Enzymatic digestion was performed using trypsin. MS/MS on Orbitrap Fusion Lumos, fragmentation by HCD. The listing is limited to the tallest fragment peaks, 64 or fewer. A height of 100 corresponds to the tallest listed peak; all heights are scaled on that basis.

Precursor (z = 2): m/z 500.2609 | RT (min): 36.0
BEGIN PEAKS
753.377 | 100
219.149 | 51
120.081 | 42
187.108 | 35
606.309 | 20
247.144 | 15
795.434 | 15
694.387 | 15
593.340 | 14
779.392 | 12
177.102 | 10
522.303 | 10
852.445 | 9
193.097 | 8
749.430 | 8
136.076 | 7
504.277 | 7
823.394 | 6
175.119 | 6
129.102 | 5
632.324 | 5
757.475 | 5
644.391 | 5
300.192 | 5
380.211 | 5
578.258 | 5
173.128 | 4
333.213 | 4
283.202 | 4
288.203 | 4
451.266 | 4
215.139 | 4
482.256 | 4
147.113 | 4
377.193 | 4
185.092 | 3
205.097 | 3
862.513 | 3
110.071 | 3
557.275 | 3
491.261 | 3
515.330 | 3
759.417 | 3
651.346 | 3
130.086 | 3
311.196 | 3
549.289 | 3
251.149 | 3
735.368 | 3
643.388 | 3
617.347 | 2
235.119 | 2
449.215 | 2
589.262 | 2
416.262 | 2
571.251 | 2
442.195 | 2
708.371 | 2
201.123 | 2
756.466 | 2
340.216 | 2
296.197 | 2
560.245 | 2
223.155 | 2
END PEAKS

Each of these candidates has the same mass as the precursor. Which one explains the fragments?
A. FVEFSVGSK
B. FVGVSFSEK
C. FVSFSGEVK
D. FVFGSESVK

Choose D, FVFGSESVK.

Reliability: 0.99
Fragment ions: 120.081 = immonium F, 129.102 = y1-H2O+, 130.086 = y1-NH3+, 147.113 = y1+, 187.108 = int. SV, 219.149 = a2+, 247.144 = b2+, 333.213 = y3+, 377.193 = y7++, 491.261 = precursor-H2O++, 549.289 = y5+, 606.309 = y6+, 735.368 = y7-H2O+, 753.377 = y7+, 852.445 = y8+
Probably co-isolated: GFTTAAYLR, 2+, precursor 500.27. Ions: 175.119 = y1+, 205.097 = b2+, 288.203 = y2+, 451.266 = y3+, 522.303 = y4+, 593.340 = y5+, 694.387 = y6+, 795.434 = y7+